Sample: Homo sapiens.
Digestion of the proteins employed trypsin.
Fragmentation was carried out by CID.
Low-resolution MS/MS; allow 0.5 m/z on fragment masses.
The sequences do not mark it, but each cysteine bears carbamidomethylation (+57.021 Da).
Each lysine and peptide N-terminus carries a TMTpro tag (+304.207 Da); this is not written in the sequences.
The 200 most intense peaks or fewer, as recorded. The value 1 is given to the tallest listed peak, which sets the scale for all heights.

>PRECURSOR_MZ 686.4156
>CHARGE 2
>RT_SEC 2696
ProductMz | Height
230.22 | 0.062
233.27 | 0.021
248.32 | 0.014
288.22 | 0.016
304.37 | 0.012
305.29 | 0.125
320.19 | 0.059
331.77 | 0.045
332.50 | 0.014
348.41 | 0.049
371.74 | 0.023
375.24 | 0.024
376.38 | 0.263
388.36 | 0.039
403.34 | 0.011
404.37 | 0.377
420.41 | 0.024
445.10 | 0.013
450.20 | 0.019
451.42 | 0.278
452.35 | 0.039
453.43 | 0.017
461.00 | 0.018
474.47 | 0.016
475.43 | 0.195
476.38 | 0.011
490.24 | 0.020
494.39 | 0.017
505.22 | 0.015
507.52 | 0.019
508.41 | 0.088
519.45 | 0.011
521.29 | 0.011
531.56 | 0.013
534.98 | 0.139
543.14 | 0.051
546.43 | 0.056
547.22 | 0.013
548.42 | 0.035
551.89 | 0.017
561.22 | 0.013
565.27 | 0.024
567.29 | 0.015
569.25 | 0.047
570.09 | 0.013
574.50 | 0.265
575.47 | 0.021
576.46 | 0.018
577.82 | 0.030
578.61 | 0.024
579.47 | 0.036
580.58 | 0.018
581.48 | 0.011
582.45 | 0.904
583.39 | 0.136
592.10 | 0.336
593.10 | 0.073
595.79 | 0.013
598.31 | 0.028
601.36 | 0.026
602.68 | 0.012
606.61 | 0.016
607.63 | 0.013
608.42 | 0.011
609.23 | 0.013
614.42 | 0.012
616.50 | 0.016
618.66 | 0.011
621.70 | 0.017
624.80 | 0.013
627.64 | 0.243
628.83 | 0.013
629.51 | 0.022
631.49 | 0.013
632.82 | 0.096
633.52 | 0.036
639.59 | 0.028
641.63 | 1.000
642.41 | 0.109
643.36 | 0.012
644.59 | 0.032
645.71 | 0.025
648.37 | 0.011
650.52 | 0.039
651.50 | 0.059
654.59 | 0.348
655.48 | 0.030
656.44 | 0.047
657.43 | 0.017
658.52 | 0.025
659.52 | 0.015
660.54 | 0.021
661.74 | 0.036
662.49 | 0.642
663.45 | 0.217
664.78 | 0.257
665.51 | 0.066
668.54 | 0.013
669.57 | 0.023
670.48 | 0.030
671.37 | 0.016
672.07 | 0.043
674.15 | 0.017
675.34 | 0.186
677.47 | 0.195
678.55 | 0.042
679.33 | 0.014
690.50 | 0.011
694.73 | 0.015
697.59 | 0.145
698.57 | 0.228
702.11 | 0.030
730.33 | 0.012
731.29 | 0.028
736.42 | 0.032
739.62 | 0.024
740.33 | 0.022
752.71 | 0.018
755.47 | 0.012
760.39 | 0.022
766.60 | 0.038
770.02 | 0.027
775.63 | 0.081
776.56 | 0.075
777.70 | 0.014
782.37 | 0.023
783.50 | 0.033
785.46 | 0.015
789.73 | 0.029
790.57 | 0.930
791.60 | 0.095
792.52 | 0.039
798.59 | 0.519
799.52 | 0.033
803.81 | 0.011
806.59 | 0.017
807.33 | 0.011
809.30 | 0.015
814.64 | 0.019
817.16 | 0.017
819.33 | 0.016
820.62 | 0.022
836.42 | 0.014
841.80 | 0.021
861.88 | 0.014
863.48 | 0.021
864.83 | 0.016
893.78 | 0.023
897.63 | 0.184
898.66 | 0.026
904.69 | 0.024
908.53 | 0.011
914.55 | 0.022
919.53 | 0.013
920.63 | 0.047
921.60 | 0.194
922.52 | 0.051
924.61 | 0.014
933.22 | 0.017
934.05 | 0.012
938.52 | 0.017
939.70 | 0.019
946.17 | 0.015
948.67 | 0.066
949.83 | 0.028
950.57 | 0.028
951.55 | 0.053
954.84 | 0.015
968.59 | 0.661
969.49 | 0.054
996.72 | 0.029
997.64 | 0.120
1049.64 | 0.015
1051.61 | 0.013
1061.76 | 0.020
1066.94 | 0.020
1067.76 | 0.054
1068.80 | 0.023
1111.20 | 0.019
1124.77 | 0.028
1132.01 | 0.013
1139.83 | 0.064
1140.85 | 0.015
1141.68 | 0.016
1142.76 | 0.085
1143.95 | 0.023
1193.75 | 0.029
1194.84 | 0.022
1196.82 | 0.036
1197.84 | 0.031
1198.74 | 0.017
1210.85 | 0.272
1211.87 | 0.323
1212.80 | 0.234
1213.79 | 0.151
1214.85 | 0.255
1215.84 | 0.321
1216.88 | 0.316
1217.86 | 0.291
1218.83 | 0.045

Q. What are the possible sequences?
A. VAVTDMK (confidence 0.99)

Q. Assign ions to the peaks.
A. a1 (376.38); b1 (404.37); y1 (451.42); y1 13C (452.35); b2 (475.43); b2 13C (476.38); a3 (546.43); b3 (574.50); b3 13C (575.47); y2 (582.45); y2 13C (583.39); parent-H2O^2+ (677.47); y3 (697.59); b5 (790.57); b5 13C (791.60); y4 (798.59); y4 13C (799.52); y5 (897.63); y5 13C (898.66); b6 (921.60); b6 13C (922.52); y6-H2O (950.57); y6 (968.59); y6 13C (969.49)

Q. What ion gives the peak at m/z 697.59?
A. Ion: y3. m/z: 697.59. Corresponds to the last 3 residues (DMK), charge 1+.